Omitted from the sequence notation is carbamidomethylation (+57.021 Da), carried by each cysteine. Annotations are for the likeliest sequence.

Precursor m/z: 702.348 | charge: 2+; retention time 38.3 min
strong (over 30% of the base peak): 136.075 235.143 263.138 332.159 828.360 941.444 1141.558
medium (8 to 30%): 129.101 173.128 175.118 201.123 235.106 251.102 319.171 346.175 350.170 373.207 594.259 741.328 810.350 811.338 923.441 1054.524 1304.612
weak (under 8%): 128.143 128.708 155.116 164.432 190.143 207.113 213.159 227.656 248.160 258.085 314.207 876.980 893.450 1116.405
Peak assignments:
| m/z | ion |
|---|---|
| 175.118 | y1 +R |
| 319.171 | y3 +SG |
| 594.259 | y5 +GW[Dioxidation] |
| 741.328 | y6 +F |
| 828.360 | y7 +S |
| 941.444 | y8 +L |
| 1054.524 | y9 +I |
| 1141.558 | y10 +S |
| 1304.612 | y11 +Y |
| 263.138 | b2 +VY |
| 350.170 | b3 +S |
| 810.350 | y7-H2O |
| 811.338 | y7-NH3 |
| 923.441 | y8-H2O |
| 332.159 | b3-H2O |
| 235.143 | a2 |
| 173.128 | internal-SI-CO |
| 201.123 | internal-SI |
| 207.113 | internal-SF-CO |
| 235.106 | internal-SF |
| 251.102 | internal-YS |
| 314.207 | internal-SIL |
| 136.075 | immonium Y |
Candidate sequences:
1) VYSILSFGW[Dioxidation]SGR | 90%
Chemical formula: C65H94N16O19
Monoisotopic mass: 1402.6881 Da
Cleavages seen: 9 of 11
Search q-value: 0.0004
From protein: Polysulphide reductase, NrfD (Fjoh_1636, A5FJF3)
Position in protein: 202-213
Neutral mass: 1402.681 Da
Order not fixed by the main ion series: G8-W9, S10-G11

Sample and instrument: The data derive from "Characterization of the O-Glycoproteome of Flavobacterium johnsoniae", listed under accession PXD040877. This one is from Flavobacterium johnsoniae UW101. The sample: strain: UW101; material: soluble fraction; extract: SDS-PAGE gel bands, trypsin digest. Enzyme: trypsin. The instrument in this experiment was Orbitrap Fusion Lumos.